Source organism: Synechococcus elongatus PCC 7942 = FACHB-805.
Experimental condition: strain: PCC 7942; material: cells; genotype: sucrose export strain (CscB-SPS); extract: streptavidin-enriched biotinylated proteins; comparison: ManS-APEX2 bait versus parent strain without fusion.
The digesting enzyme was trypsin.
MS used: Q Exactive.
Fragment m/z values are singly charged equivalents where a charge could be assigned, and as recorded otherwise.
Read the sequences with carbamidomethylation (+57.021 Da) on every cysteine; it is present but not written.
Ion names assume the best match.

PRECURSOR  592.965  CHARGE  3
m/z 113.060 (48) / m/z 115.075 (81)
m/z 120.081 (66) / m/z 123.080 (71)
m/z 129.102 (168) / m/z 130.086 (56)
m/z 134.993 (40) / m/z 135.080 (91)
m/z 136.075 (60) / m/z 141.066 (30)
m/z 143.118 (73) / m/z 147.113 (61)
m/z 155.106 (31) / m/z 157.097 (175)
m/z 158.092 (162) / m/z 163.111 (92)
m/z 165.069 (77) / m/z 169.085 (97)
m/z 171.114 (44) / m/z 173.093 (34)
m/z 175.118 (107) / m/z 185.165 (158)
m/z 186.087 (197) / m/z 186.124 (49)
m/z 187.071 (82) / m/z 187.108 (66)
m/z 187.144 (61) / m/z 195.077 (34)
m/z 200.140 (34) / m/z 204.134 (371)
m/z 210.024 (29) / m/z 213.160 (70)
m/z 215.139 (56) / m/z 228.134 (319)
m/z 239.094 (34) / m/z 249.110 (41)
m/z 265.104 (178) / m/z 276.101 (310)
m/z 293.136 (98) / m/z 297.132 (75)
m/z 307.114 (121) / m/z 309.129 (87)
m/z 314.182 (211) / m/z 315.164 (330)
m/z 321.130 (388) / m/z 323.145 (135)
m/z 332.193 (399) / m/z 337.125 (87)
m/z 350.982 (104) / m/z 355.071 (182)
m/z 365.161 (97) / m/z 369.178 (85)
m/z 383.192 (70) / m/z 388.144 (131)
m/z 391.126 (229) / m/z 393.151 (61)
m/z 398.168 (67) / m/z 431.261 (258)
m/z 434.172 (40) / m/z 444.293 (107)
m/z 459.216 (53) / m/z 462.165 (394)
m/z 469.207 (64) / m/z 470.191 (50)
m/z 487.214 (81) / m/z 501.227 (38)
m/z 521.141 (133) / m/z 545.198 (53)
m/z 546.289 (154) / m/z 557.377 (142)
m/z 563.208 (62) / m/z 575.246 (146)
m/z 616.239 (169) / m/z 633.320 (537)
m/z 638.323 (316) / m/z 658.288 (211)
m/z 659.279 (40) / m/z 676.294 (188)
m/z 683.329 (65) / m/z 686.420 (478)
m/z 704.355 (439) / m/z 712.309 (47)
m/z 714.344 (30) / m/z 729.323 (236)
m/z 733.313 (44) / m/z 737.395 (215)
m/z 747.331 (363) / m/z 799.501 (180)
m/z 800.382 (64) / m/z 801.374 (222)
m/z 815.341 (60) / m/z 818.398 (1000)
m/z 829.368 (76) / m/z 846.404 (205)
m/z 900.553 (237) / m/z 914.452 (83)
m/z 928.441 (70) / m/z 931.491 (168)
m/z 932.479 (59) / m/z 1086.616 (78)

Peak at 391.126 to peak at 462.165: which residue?
That is a gap of 71.039, so it matches alanine (A) (residue mass 71.037).

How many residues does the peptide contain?
The peptide has 17 residues.

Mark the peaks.
147.113 y1 +K
204.134 y2 +G
332.193 y3 +Q
431.261 y4 +V
546.289 y5 +D
633.320 y6 +S
704.355 y7 +A
818.398 y8 +N
931.491 y9 +I
276.101 b2 +M(+15.99)Q
391.126 b3 +D
462.165 b4 +A
575.246 b5 +I
676.294 b6 +T
747.331 b7 +A
846.404 b8 +V
129.102 y1-H2O
130.086 y1-NH3
186.124 y2-H2O
187.108 y2-NH3
314.182 y3-H2O
315.164 y3-NH3
800.382 y8-H2O
801.374 y8-NH3
914.452 y9-NH3
398.168 b4-CH4SO
658.288 b6-H2O
729.323 b7-H2O
829.368 b8-NH3
434.172 a4
143.118 int(AV-CO)
158.092 int(NA-CO)
171.114 int(AV)
173.093 int(TA)
185.165 int(VI-CO)
186.087 int(NA)
187.071 int(DA)
187.144 int(IT-CO)
200.140 int(IN-CO)
213.160 int(VI)
215.139 int(IT)
228.134 int(IN)
388.144 int(NASD)

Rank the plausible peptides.
1. M(+15.99)QDAITAVINASDVQGK - 99%

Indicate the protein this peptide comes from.
Allophycocyanin beta chain (apcB, P06113, Synechococcus sp.), residues 1 to 17.

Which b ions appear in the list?
b2, b3, b4, b5, b6, b7 and b8.

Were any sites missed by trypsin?
No.

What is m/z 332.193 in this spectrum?
m/z 332.193 is assigned as y3, that is, the last 3 residues (QGK), charge 1+.